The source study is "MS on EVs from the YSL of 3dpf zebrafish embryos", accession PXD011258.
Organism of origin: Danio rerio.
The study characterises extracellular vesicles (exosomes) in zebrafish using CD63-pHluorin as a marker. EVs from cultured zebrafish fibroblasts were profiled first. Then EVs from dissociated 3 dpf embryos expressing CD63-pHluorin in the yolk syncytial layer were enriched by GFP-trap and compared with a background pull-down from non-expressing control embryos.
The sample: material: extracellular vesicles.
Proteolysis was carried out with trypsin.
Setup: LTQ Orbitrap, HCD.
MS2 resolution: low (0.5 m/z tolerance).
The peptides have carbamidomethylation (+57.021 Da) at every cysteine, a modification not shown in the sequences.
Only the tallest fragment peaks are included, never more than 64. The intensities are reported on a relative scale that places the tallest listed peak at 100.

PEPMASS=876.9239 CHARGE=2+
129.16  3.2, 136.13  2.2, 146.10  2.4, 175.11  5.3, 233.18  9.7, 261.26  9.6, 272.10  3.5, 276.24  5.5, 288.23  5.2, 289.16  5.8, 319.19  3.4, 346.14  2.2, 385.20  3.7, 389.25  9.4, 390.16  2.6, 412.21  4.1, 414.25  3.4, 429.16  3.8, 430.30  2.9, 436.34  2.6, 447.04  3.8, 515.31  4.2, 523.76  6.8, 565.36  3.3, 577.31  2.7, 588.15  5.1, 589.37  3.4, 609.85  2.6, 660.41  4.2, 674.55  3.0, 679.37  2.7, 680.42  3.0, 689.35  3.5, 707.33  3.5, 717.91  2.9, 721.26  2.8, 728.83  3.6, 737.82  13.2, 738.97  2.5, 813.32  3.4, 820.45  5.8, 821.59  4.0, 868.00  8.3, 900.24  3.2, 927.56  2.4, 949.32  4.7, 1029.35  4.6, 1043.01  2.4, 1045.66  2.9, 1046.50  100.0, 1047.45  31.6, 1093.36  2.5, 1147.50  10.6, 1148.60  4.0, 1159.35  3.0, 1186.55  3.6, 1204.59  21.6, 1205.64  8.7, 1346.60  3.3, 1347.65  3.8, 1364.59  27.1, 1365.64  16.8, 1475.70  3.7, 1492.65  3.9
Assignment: LFQCGTPECTSAILR (0.99)
Mods: only the fixed ones; Chemical formula: C74H121N21O24S2; Theoretical neutral mass: 1751.8335 Da; Mass error: -0.1 ppm; Share of listed intensity explained: 74%; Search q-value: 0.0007; Source protein: Apolipoprotein Bb, tandem duplicate 1 isoform X1 (apobb.1, A0A8M2B7H0); Residues: 364-378; Taxon: Danio rerio; Precursor neutral mass: 1751.833 Da; Specificity: one end was not made by the enzyme; Order not shown by the fragments: L1-F2, P7-E8, T10-I13
Explained peaks: 175.11 y1+ +R; 288.23 y2+ +L; 660.41 y6+; 820.45 y7+ +C; 1046.50 y9+ +PE; 523.76 y9++; 1147.50 y10+ +T; 1204.59 y11+ +G; 1364.59 y12+ +C; 1492.65 y13+ +Q; 261.26 b2+ +LF; 389.25 b3+ +Q; 707.33 b6+ +CGT; 1093.36 b9+ +PEC; 1186.55 y11-H2O+; 1346.60 y12-H2O+; 1347.65 y12-NH3+; 1475.70 y13-NH3+; 737.82 y13-H2O++; 689.35 b6-H2O+; 233.18 a2+; 679.37 a6+; 868.00 parent-H2O++; 390.16 b3+ isotope; 821.59 y7+ isotope; 1047.45 y9+ isotope; 1148.60 y10+ isotope; 1205.64 y11+ isotope; 1365.64 y12+ isotope